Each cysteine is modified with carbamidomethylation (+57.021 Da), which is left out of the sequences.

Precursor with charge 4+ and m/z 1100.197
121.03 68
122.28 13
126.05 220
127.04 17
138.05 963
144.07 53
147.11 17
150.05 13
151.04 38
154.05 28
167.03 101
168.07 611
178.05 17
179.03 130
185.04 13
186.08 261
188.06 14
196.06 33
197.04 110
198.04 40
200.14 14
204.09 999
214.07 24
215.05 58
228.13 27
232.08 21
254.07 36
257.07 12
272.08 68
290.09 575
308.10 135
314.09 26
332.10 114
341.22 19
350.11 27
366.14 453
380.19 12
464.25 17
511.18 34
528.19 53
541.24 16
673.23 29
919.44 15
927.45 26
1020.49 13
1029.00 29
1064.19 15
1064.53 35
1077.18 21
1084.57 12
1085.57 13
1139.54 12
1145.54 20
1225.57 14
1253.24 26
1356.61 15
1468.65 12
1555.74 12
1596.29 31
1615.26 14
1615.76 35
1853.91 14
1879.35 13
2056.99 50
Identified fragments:
- y_1 +K, 147.11
- y_4 +GM[+15.9949]I, 464.25
- b_2 +NL, 228.13
- b_3 +I, 341.22
- a_2, 200.14
- ox HexNAc fragment, 138.05
- ox HexNAc fragment, 144.07
- ox HexNAc-2H2O, 168.07
- ox HexNAc-H2O, 186.08
- ox HexNAc, 204.09
- ox NeuGc-H2O, 290.09
- ox NeuGc, 308.10
- ox HexHexNAc, 366.14
- ox Hex2HexNAc, 528.19
- Y0++, 927.45
- Y1++, 1029.00
- Y0, 1853.91
- Y1, 2056.99
Assignment: NLINDYVSN[+2543.8526]QTQGM[+15.9949]IK
ID confidence: probable, 90%
PTMs: an N-glycan of composition HexNAc4Hex5NeuGc3 on N9 and oxidation on M14
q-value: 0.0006

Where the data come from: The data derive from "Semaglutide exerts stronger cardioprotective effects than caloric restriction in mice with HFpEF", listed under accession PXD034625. The sample is from Mus musculus. Sample details: material: blood plasma. Enzymatic digestion was performed using trypsin. The fragments were produced by HCD.